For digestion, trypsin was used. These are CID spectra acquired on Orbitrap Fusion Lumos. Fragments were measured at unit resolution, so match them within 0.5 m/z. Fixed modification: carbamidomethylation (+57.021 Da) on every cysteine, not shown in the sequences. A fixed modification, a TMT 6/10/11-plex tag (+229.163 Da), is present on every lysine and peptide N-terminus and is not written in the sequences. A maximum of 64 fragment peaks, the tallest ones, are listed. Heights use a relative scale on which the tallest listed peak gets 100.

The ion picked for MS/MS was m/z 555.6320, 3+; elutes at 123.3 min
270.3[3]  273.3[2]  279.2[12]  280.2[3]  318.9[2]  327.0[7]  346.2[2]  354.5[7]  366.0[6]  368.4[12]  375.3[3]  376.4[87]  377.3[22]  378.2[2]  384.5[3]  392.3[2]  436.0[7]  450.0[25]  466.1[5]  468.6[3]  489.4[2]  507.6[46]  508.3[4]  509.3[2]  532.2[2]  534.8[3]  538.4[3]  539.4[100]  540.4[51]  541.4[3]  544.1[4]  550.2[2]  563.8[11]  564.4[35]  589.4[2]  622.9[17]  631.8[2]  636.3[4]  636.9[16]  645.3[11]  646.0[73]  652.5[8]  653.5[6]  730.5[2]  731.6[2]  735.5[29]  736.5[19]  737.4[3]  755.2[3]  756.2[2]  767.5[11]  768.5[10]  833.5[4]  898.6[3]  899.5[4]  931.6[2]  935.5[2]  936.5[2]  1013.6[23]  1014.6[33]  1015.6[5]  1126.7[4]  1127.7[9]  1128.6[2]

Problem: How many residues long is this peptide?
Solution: Residues: 9.

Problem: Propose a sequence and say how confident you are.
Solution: VCM[Oxidation]VYDLYK
Confidence: very high, 99%
Close rivals: none found

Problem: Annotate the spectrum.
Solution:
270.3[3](y(2)++)  273.3[2](?)  279.2[12](?)  280.2[3](?)  318.9[2](?)  327.0[7](?)  346.2[2](?)  354.5[7](?)  366.0[6](?)  368.4[12](b(4)++)  375.3[3](?)  376.4[87](y(1))  377.3[22](y(1) 13C)  378.2[2](?)  384.5[3](y(4)++)  392.3[2](?)  436.0[7](?)  450.0[25](b(5)++)  466.1[5](?)  468.6[3](?)  489.4[2](b(2))  507.6[46](b(6)++)  508.3[4](?)  509.3[2](?)  532.2[2](?)  534.8[3](?)  538.4[3](?)  539.4[100](y(2))  540.4[51](?)  541.4[3](?)  544.1[4](?)  550.2[2](?)  563.8[11](b(7)++)  564.4[35](?)  589.4[2](?)  622.9[17](?)  631.8[2](?)  636.3[4](?)  636.9[16](?)  645.3[11](b(8)++)  646.0[73](?)  652.5[8](y(3))  653.5[6](?)  730.5[2](?)  731.6[2](?)  735.5[29](b(4))  736.5[19](?)  737.4[3](?)  755.2[3](?)  756.2[2](?)  767.5[11](y(4))  768.5[10](?)  833.5[4](?)  898.6[3](b(5))  899.5[4](?)  931.6[2](?)  935.5[2](?)  936.5[2](?)  1013.6[23](b(6))  1014.6[33](?)  1015.6[5](?)  1126.7[4](b(7))  1127.7[9](?)  1128.6[2](?)

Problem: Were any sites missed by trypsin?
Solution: No missed cleavages.

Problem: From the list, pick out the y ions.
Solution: y1, y2, y3 and y4.

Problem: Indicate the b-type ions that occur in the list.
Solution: b2, b4, b5, b6, b7 and b8.

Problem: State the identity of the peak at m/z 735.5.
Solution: That's b(4) at m/z 735.5, in other words the first 4 residues (VCMV), charge 1+.